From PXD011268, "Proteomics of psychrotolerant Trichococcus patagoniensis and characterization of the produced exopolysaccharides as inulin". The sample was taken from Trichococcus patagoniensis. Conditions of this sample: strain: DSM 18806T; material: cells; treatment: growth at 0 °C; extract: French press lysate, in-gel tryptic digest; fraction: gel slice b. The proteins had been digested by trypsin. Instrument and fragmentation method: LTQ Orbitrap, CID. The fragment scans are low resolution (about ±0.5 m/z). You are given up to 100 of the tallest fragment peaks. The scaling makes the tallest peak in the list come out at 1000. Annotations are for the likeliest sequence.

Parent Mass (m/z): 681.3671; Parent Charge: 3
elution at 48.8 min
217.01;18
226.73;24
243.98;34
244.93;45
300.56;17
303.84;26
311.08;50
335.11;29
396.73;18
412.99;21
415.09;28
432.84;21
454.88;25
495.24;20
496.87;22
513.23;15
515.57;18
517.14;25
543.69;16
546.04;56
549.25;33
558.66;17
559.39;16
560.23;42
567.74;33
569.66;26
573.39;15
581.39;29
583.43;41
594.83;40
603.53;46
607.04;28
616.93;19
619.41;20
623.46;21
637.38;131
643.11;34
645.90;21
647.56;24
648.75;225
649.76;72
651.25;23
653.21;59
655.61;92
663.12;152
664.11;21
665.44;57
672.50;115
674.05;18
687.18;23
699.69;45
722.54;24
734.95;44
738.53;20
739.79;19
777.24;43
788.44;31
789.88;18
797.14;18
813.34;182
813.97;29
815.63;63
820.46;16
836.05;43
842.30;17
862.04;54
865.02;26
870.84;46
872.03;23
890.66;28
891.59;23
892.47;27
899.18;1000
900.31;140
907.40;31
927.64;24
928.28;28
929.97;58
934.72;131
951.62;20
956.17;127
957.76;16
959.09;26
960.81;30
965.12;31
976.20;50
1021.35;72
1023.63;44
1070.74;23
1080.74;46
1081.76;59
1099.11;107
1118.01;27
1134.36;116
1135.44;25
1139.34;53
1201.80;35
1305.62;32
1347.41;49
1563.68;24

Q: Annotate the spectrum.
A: 788.44 y7, 813.34 y14++, 899.18 y16++, 956.17 y17++

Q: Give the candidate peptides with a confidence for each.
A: MLGDFMPIYDATVVTKLK
Est. probability: 99%

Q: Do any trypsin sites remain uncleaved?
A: 1; cleavage was missed after K16.

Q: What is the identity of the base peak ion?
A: m/z 899.18 = y16++; the last 16 residues (GDFMPIYDATVVTKLK), charge 2+.

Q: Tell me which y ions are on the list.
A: y7, y14, y16 and y17.